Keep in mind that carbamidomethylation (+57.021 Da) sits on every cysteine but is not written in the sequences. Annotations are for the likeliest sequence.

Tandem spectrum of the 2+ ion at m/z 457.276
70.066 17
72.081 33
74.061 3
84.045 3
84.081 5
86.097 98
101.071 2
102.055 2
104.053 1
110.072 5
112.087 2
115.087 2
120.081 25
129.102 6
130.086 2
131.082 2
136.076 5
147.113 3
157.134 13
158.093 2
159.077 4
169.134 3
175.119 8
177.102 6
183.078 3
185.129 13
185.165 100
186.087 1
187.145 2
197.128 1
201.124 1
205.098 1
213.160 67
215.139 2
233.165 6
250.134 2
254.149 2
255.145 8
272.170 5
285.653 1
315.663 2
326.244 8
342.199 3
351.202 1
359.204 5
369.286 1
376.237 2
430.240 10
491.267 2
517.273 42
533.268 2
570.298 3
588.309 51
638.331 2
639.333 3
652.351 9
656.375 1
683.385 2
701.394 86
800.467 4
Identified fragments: y1 +R (175.119); y2 +P (272.170); y3 +S (359.204); y4 +A (430.240); y5 +S (517.273); y6 +A (588.309); y7 +L (701.394); y7 2+ (351.202); y8 +V (800.467); b2 +LV (213.160); b3 +L (326.244); y1-NH3 (158.093); y2-NH3 (255.145); y5-H2O 2+ (250.134); y6-H2O (570.298); y6-H2O 2+ (285.653); y7-H2O (683.385); y7-H2O 2+ (342.199); a2 (185.165); internal-AS-CO (131.082); internal-LA-CO (157.134); internal-AS (159.077); internal-LA (185.129); imm. P (70.066); imm. V (72.081); imm. L/I (86.097); imm. R-NH3 (112.087)
Best match: LVLASASPR
Probability correct: 0.99
Alternatives: nothing close
Mods: none
Precursor neutral mass: 912.537 Da
Residues the ladder does not order: none

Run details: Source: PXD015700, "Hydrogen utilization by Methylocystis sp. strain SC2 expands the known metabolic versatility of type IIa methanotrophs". Taxon: Methylocystis hydrogenophila. The digest was prepared with trypsin. Instrument = Q Exactive.